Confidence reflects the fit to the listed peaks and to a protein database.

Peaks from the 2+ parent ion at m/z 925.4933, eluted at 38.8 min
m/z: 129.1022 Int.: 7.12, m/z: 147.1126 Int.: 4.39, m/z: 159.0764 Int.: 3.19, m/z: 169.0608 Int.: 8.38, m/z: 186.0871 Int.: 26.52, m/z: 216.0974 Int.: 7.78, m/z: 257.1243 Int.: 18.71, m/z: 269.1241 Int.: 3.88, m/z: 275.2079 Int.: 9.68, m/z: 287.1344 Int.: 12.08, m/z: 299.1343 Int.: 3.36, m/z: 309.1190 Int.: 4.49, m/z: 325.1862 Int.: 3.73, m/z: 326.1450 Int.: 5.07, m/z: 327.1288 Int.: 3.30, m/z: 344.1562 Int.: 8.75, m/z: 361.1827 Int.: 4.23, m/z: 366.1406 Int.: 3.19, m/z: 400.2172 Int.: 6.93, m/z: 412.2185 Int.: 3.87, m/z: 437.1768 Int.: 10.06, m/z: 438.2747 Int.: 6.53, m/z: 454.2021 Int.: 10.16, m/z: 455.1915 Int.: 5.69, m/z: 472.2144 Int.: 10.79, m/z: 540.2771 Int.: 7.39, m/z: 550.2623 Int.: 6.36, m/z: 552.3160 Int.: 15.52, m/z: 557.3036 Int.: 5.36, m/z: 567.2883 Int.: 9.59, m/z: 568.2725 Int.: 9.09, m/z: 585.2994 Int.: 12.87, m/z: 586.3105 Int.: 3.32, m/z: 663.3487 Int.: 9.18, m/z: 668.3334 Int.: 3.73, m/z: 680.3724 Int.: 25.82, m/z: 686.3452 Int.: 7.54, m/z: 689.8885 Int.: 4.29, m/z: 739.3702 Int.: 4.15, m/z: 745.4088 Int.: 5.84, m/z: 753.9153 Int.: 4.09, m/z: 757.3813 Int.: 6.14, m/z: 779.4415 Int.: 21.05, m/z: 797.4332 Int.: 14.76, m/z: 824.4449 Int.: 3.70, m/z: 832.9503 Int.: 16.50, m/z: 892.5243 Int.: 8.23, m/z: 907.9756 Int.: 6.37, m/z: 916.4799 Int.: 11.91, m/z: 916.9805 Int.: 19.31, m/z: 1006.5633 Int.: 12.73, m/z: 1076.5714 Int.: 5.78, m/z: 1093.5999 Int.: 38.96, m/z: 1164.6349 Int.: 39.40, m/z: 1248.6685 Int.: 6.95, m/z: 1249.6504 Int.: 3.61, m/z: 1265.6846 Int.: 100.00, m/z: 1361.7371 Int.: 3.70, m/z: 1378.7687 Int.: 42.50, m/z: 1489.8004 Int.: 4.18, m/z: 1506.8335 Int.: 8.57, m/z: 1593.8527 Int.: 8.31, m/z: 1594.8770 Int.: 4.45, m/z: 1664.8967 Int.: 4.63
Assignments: 147.1126 = y1 +K, 275.2079 = y2 +K, 438.2747 = y3 +Y, 552.3160 = y4 +N, 680.3724 = y5 +Q, 779.4415 = y6 +V, 892.5243 = y7 +L, 1006.5633 = y8 +N, 1093.5999 = y9 +S, 1164.6349 = y10 +A, 1265.6846 = y11 +T, 1378.7687 = y12 +I, 689.8885 = y12(2+), 1506.8335 = y13 +Q, 753.9153 = y13(2+), 1593.8527 = y14 +S, 797.4332 = y14(2+), 1664.8967 = y15 +A, 832.9503 = y15(2+), 186.0871 = b2 +GQ, 257.1243 = b3 +A, 344.1562 = b4 +S, 472.2144 = b5 +Q, 585.2994 = b6 +I, 686.3452 = b7 +T, 757.3813 = b8 +A, 129.1022 = y1-H2O, 663.3487 = y5-NH3, 1076.5714 = y9-NH3, 1248.6685 = y11-NH3, 1361.7371 = y12-NH3, 1489.8004 = y13-NH3, 745.4088 = y13-NH3(2+), 824.4449 = y15-NH3(2+), 169.0608 = b2-NH3, 326.1450 = b4-H2O, 327.1288 = b4-NH3, 454.2021 = b5-H2O, 455.1915 = b5-NH3, 567.2883 = b6-H2O, 568.2725 = b6-NH3, 668.3334 = b7-H2O, 739.3702 = b8-H2O, 557.3036 = a6, 916.4799 = precursor-H2O(2+), 916.9805 = precursor-NH3(2+), 159.0764 = int(AS), 216.0974 = int(SQ), 269.1241 = int(QAS-H2O), 287.1344 = int(QAS), 400.2172 = int(ASQI)
Shortlist:
* GQASQITASNLVQNYKK (prob. 99%)
Elemental formula: C79H132N24O27
Mass error: +1.4 ppm
Matched intensity: 91%
Cleavages seen: 15 of 16
Protein's organism: Homo sapiens

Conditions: The sample comes from Homo sapiens. Digestion protease: trypsin. The peptide ions were fragmented by HCD.